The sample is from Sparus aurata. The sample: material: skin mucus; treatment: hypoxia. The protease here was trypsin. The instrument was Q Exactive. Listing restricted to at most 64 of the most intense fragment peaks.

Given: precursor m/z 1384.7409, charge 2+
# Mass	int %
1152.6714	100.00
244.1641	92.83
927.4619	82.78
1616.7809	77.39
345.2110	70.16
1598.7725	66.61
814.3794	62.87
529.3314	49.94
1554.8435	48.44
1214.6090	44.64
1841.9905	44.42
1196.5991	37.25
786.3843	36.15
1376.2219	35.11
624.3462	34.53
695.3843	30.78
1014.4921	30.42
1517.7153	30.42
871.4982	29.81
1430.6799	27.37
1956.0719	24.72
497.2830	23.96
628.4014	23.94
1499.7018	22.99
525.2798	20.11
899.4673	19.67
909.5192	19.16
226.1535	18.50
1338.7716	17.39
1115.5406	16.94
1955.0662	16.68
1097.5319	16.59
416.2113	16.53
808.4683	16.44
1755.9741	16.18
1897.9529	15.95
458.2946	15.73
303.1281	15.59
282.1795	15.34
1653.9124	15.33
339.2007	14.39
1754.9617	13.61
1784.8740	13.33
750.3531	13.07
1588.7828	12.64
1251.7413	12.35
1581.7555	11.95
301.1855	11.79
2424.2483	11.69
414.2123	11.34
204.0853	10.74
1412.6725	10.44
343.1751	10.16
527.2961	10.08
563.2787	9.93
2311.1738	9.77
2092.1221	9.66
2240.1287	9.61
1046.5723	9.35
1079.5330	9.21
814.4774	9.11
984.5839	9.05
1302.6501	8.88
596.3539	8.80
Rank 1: SSQLFNHLSTVSESVPALGWVAITPK - 99%
Mass error: +4.6 ppm | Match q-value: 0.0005 | From protein: Adenylyl cyclase-associated protein (CAP1, A0A671U7N5) | Position in protein: 124-149 | Stretches of unproven order: S1-Q3, S12-E13, P16-A17, P25-K26
Peak labels: y2-18 = 226.1535, y2 = 244.1641, int. PAL = 282.1795, b3 = 303.1281, int. PALG = 339.2007, int. GWV = 343.1751, y3 = 345.2110, int. GWVA = 414.2123, b4 = 416.2113, y4 = 458.2946, int. PALGW = 525.2798, y5 = 529.3314, b5 = 563.2787, int. PALGWV = 624.3462, y6 = 628.4014, b14-18^2 = 750.3531, a7 = 786.3843, b7 = 814.3794, y7 = 814.4774, y8 = 871.4982, a8 = 899.4673, b8 = 927.4619, y9 = 984.5839, b9 = 1014.4921, y20^2 = 1046.5723, b10-18 = 1097.5319, b10 = 1115.5406, y11 = 1152.6714, b11-18 = 1196.5991, b11 = 1214.6090, y12 = 1251.7413, y13 = 1338.7716, prec-17^2 = 1376.2219, b13-18 = 1412.6725, b13 = 1430.6799, b14-18 = 1499.7018, b14 = 1517.7153, y15 = 1554.8435, a15 = 1588.7828, b15-18 = 1598.7725, b15 = 1616.7809, y16 = 1653.9124, y17 = 1754.9617, y17 13C = 1755.9741, b17 = 1784.8740, y18 = 1841.9905, b18 = 1897.9529, y19 = 1955.0662, y19 13C = 1956.0719, y20 = 2092.1221, b21 = 2240.1287, b22 = 2311.1738, b23 = 2424.2483